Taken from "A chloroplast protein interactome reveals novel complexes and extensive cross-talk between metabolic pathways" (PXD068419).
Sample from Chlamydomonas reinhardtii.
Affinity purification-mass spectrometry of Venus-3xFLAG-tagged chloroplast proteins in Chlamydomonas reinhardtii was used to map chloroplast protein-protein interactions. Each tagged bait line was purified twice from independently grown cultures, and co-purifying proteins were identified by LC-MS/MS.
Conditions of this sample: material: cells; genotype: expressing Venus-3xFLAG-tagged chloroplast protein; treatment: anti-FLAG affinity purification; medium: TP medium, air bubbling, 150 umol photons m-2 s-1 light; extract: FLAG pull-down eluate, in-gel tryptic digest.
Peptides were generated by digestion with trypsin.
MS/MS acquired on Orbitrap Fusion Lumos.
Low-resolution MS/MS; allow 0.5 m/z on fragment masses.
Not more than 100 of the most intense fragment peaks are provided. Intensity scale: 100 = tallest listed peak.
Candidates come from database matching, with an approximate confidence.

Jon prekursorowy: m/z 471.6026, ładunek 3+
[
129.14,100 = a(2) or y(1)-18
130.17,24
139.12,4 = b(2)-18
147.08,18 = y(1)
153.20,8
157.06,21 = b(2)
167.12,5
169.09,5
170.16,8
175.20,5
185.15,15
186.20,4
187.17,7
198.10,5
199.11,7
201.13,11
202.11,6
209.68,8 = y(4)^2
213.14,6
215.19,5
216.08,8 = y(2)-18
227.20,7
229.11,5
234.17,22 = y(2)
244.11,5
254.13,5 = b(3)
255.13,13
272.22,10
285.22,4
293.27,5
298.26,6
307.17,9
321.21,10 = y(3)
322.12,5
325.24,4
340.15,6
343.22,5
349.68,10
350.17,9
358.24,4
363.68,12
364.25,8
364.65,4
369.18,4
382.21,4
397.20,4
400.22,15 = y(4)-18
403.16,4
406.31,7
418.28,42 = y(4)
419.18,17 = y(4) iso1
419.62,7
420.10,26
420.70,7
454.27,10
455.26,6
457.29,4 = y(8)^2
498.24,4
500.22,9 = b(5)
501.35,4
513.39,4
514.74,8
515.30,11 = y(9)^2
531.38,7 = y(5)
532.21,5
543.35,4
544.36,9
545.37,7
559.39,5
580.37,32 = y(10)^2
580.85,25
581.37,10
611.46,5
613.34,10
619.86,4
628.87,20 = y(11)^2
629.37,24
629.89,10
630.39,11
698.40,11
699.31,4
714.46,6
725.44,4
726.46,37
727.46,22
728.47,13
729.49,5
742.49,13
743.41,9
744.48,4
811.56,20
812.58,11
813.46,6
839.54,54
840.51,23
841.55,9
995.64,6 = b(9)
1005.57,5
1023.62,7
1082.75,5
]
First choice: GVPMDRLLLPSSK
Match probability: 99%
PTMs: none
Share of listed intensity explained: 33%
Bonds covered: 9 of 12
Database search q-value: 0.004
Measured neutral mass: 1411.786 Da